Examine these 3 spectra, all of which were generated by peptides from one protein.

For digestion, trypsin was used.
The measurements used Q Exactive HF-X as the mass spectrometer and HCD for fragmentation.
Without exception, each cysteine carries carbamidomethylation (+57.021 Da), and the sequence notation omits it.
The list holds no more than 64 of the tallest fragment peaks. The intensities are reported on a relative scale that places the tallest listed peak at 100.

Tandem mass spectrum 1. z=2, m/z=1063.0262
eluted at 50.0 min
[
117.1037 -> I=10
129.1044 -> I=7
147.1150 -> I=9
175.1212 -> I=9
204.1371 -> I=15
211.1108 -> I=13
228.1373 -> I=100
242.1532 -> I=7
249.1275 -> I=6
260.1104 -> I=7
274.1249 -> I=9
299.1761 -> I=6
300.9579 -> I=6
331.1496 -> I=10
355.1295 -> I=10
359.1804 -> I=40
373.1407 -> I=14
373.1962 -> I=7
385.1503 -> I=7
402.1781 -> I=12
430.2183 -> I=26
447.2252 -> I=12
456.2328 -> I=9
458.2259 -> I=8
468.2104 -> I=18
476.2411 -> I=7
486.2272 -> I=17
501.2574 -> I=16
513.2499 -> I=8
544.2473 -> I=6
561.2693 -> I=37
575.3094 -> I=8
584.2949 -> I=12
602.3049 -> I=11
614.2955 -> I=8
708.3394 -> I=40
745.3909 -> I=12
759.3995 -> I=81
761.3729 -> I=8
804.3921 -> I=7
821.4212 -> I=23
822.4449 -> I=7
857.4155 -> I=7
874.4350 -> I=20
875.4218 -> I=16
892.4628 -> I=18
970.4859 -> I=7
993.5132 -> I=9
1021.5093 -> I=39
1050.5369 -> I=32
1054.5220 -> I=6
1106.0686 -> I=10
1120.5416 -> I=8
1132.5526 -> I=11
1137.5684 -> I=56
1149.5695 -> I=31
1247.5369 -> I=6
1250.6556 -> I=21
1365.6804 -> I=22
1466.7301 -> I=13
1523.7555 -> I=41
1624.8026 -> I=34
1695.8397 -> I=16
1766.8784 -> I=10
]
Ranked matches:
- VQMAATGTDISGTALFNNEGK | 0.99
Fragment ions: 228.1373 b2+, 1137.5684 y11+, 1523.7555 y15+, 708.3394 y6+, 359.1804 b3+, 561.2693 y5+, 1624.8026 y16+, 1050.5369 y10+, 430.2183 b4+, 821.4212 y7+, 1365.6804 y13+, 1250.6556 y12+, 892.4628 y8+, 501.2574 b5+, 1695.8397 y17+, 204.1371 y2+, 1466.7301 y14+, 211.1108 b2-NH3+, 584.2949 b6-H2O+, 447.2252 y4+, 1132.5526 b12+, 602.3049 b6+, 1766.8784 y18+, 331.1496 internal-QMA, 147.1150 y1+, 993.5132 y9+, 274.1249 internal-MAA, 1120.5416 y11-NH3+, 129.1044 y1-H2O+, 260.1104 internal-QM, 804.3921 y7-NH3+, 970.4859 b10-H2O+, 544.2473 y5-NH3+, 1054.5220 precursor-NH3++

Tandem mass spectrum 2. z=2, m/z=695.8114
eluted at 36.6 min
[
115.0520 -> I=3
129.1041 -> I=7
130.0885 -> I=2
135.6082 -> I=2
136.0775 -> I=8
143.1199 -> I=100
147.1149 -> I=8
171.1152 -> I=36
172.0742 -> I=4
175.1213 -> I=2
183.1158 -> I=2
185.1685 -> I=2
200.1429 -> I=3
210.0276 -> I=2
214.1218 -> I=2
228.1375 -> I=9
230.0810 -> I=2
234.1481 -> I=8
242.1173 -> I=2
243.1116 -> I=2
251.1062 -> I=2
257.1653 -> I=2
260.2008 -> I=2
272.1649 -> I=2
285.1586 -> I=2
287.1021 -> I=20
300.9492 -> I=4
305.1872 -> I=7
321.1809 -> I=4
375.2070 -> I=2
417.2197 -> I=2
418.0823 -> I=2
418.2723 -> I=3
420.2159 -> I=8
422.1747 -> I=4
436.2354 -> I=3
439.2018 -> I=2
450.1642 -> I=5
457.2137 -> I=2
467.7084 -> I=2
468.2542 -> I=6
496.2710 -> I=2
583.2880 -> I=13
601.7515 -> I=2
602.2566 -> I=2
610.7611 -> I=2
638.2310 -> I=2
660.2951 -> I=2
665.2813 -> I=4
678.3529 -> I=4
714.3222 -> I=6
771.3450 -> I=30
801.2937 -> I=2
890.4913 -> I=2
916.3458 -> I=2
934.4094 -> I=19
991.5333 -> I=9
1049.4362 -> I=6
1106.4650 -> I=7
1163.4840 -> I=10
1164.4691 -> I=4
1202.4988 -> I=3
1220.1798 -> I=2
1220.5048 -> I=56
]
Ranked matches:
- AVGGGDYGMYDASK | 0.99
Fragment ions: 143.1199 a2+, 1220.5048 y12+, 171.1152 b2+, 771.3450 y7+, 287.1021 internal-GGGD, 934.4094 y8+, 1163.4840 y11+, 228.1375 b3+, 420.2159 y4+, 136.0775 immonium Y, 234.1481 y2+, 147.1149 y1+, 305.1872 y3+, 129.1041 y1-H2O+, 1106.4650 y10+, 714.3222 y6+, 1049.4362 y9+, 172.0742 internal-GGG, 115.0520 internal-GG, 1202.4988 y12-H2O+, 200.1429 a3+, 285.1586 b4+, 257.1653 a4+, 230.0810 internal-GGD, 602.2566 y12-H2O++ isotope, 467.7084 y8++, 457.2137 b6+, 601.7515 y12-H2O++, 660.2951 y13++, 610.7611 y12++, 214.1218 internal-VGG, 130.0885 y1-NH3+, 439.2018 b6-H2O+

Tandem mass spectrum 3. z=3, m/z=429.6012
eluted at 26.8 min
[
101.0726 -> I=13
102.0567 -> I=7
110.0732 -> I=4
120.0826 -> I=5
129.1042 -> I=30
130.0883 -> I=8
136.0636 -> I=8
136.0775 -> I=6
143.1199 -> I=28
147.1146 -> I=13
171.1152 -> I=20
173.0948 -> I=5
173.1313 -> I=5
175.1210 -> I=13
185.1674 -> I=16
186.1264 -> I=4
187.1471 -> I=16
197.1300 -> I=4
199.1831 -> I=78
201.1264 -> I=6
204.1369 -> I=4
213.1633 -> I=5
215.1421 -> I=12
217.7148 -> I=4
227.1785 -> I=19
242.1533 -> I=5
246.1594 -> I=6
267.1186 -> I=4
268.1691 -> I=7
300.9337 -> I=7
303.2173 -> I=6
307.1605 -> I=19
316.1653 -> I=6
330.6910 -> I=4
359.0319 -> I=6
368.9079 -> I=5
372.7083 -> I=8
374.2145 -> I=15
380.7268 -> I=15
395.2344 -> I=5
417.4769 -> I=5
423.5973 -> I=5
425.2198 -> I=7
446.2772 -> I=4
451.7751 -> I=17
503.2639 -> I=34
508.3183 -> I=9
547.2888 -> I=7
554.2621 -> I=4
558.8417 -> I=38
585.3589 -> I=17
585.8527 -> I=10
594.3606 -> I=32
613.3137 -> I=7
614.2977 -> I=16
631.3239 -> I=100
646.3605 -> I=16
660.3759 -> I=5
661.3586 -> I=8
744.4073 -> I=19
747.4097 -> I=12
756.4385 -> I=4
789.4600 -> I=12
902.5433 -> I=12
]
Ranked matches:
- VATILKEEQKK | 0.99
Fragment ions: 558.8417 y9++, 594.3606 y10++, 129.1042 y1-H2O+, 143.1199 a2+, 171.1152 b2+, 451.7751 y7++, 585.3589 y10-H2O++, 101.0726 immonium Q, 147.1146 y1+, 789.4600 y6+, 902.5433 y7+, 585.8527 y10-NH3++, 508.3183 y8++, 661.3586 y5+, 130.0883 y1-NH3+, 102.0567 immonium E, 423.5973 precursor-H2O+++, 395.2344 y6++

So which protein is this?
Bifunctional metallophosphatase/5'-nucleotidase (RAK27_07115, A0AAW9K0N5, Carnobacterium maltaromaticum).

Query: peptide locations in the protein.
VATILKEEQKK (34-44), VQMAATGTDISGTALFNNEGK (340-360), AVGGGDYGMYDASK (471-484).

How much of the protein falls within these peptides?
A total of 46 of 520 residues (9%).